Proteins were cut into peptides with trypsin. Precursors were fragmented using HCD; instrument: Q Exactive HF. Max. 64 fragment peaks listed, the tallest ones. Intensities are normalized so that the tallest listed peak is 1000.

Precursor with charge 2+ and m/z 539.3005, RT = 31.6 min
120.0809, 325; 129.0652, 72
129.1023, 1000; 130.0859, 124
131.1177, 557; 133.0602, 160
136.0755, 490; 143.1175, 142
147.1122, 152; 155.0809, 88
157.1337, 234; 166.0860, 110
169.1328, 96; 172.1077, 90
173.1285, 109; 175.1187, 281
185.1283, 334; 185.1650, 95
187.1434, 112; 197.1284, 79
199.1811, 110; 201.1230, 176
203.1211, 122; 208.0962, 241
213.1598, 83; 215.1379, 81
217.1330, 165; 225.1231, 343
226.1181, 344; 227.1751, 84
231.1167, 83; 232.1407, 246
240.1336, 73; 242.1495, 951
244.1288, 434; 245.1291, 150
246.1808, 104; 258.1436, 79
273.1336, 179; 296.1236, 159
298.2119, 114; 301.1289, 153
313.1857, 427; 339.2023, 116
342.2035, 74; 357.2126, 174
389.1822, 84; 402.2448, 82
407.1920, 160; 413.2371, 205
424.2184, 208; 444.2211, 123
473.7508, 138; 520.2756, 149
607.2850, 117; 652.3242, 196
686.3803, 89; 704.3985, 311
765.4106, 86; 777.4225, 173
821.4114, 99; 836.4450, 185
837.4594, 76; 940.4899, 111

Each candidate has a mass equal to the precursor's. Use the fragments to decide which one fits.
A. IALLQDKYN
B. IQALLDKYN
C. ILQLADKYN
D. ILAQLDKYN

The answer is B. Matches among the b and y ions: 5 for A, 8 for B, 4 for C and 6 for D.

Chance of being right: 99%
Assigned peaks:
133.0602  y1
296.1236  y2
424.2184  y3
652.3242  y5
765.4106  y6
836.4450  y7
242.1495  b2
313.1857  b3
407.1920  y3-NH3
473.7508  y8-H2O++
225.1231  b2-NH3
298.2119  int. ALL
342.2035  int. LLD
357.2126  int. LDK
413.2371  int. ALLD
520.2756  int. LDKY
136.0755  imm(Y)